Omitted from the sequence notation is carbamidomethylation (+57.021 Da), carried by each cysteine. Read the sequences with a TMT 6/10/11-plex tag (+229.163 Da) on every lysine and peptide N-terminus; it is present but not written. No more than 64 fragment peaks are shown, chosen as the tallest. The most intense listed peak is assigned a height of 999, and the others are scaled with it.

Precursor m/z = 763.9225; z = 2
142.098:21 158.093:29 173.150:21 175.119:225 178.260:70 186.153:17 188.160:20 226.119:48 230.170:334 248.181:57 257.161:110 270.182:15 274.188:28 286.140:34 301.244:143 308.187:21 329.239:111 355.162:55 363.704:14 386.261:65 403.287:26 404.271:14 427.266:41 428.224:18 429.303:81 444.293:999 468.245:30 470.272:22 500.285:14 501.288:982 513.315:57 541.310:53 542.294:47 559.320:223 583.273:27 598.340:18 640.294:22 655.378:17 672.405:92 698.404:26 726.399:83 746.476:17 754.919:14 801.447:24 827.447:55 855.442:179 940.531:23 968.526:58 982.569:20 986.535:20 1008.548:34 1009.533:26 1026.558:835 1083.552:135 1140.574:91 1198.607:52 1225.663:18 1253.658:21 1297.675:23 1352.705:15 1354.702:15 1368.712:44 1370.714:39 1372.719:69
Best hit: VGDPQELN(deam)GIVR [99%]
Mods: deamidation on N8
Monoisotopic mass: 1525.8303 Da
Share of listed intensity explained: 87%
Bond coverage: 11 of 11
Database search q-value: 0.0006
Residues whose order the peaks leave open: none
What each peak is: 158.093 [y1-NH3], 175.119 [y1], 226.119 [PQ internal], 230.170 [tag ion], 257.161 [y2-NH3], 270.182 [GIV internal], 274.188 [y2], 286.140 [LN(deam)G internal], 301.244 [a1], 329.239 [b1], 355.162 [PQE internal], 386.261 [b2], 427.266 [y4-NH3], 444.293 [y4], 468.245 [PQEL internal], 501.288 [b3], 542.294 [y5-NH3], 559.320 [y5], 583.273 [PQELN(deam) internal], 598.340 [b4], 640.294 [PQELN(deam)G internal], 655.378 [y6-NH3], 672.405 [y6], 698.404 [a5], 726.399 [b5], 754.919 [prec-H2O^2], 801.447 [y7], 827.447 [a6], 855.442 [b6], 940.531 [a7], 968.526 [b7], 1008.548 [y9-H2O], 1009.533 [y9-NH3], 1026.558 [y9], 1083.552 [b8], 1140.574 [b9], 1198.607 [y11], 1225.663 [a10], 1253.658 [b10]

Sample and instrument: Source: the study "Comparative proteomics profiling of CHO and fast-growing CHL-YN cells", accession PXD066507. The specimen is from Cricetulus griseus. Conditions of this sample: tmt channels: CHO-K1-IgG cells, CHL-YN-IgG cells, lung tissue (triplicates); fraction: 24. Proteins were proteolysed with trypsin. MS instrument: Orbitrap Fusion Lumos | fragmentation: HCD.